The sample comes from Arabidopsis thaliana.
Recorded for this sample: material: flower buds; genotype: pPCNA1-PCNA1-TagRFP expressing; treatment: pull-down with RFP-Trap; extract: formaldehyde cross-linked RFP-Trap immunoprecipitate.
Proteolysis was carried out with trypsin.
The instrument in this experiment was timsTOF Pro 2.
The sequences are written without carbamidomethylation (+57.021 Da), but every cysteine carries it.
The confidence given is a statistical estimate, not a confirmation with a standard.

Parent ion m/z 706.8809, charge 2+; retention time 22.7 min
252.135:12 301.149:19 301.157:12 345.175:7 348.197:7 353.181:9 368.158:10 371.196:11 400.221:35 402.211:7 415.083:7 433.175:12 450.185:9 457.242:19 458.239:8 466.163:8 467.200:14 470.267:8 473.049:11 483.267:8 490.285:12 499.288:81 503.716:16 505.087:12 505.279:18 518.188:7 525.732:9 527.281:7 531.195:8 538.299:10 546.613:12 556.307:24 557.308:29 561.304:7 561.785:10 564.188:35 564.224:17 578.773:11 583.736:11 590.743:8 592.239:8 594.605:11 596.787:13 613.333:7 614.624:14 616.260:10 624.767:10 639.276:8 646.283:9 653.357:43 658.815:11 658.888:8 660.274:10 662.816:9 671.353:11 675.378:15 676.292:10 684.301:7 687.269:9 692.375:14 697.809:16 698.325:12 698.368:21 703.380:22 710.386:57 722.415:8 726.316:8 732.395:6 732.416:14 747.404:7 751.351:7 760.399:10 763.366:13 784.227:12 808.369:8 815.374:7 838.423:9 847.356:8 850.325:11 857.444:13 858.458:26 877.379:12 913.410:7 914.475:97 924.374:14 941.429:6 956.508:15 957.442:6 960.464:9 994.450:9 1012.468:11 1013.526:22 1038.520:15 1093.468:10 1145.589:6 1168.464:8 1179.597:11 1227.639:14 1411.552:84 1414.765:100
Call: GKDVVGFGPPPQSK (confidence 99%)
PTMs: none
Calculated mass: 1411.7460 Da
Precursor mass error: +0.9 ppm
Intensity explained: 34%
Bond coverage: 9 of 13
Precursor neutral mass: 1411.747 Da
Fragment annotation: y6 (653.36), y7 +G (710.39), y9 +GF (914.48), y10 +V (1013.53), y12 +DV (1227.64), b3 +GKD (301.15), b4 +V (400.22), b5 +V (499.29), b6 +G (556.31), b7 +F (703.38), b8 +G (760.40), b9 +P (857.44), b12 +PPQ (1179.60), y3-17 (345.18), y7-18 (692.38), b6-18 (538.30), a7 (675.38), prec-17^2 (698.37), internal GPP (252.14)